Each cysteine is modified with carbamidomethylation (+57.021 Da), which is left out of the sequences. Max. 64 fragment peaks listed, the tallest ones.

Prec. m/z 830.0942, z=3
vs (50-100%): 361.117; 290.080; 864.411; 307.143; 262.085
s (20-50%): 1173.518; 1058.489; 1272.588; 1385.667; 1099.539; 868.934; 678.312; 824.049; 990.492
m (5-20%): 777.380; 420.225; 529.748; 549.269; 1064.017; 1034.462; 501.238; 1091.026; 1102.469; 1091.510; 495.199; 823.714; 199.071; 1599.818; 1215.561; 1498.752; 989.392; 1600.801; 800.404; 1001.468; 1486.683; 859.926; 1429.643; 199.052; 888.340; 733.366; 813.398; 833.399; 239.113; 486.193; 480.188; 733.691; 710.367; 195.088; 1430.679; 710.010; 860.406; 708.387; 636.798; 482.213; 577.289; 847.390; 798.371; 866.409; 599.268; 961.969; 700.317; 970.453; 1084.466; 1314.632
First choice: LGHNQLHYLSM[Oxidation]GGLQISSFKLE
Assignment confidence: 60%
Matched peaks: 710.367 = y6, 800.404 = b7, 833.399 = b15(2+)

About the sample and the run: Sample: Mus musculus. Recorded for this sample: strain: C57BL/6; material: jejunum enterocytes. Proteins were cut into peptides with trypsin. Fragmentation used: HCD.